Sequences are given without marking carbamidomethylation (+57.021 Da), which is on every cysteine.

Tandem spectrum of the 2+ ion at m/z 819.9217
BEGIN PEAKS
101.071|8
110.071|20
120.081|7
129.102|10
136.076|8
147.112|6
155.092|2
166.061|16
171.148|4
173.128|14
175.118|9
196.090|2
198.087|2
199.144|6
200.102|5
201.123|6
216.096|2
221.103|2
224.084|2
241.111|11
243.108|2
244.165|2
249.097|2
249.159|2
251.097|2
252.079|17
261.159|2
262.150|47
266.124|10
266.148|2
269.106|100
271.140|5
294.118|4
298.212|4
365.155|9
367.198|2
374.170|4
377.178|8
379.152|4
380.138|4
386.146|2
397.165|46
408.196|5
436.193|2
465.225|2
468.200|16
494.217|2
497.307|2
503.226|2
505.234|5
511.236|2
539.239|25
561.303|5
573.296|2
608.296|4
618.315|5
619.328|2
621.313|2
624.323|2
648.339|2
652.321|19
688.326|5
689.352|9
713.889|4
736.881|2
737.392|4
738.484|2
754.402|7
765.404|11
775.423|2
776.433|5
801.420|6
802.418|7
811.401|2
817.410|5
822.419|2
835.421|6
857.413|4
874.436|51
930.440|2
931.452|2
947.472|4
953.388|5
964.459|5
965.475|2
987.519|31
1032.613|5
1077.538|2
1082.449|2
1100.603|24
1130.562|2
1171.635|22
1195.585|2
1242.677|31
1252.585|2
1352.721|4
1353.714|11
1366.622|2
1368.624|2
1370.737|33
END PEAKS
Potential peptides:
- MHQAALLGQALQDSR: 0.99
Monoisotopic mass: 1637.8308 Da
Protein: Thioredoxin reductase 1, cytoplasmic (TXNRD1, Q16881)
Position in protein: 220-234
Organism: Homo sapiens
Residues whose order the peaks leave open: none
Peak labels: {"101.071": "imm. Q", "110.071": "imm. H", "175.118": "y1", "200.102": "int. QA", "241.111": "a2", "251.097": "b2-H2O", "262.150": "y2", "266.124": "int. HQ", "269.106": "b2", "271.140": "int. QAA", "298.212": "int. ALL", "377.178": "y3", "379.152": "b3-H2O", "380.138": "b3-NH3", "397.165": "b3", "408.196": "int. HQAA", "468.200": "b4", "505.234": "y4", "539.239": "b5", "618.315": "y5", "624.323": "a6", "652.321": "b6", "689.352": "y6", "754.402": "y14^2+", "765.404": "b7", "811.401": "parent-NH3^2+", "817.410": "y7", "822.419": "b8", "857.413": "y8-NH3", "874.436": "y8", "987.519": "y9", "1100.603": "y10", "1171.635": "y11", "1242.677": "y12", "1352.721": "y13-H2O", "1353.714": "y13-NH3", "1370.737": "y13"}

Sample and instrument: The sample was taken from Homo sapiens. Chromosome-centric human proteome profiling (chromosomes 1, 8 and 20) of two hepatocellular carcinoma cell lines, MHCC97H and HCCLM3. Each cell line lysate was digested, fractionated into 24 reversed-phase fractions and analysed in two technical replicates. Recorded for this sample: run type: fraction series; strain: HCCLM3; material: cells; health: hepatocellular carcinoma; method: Q Exactive, data-dependent LC-MS/MS. Which fragmentation method? HCD.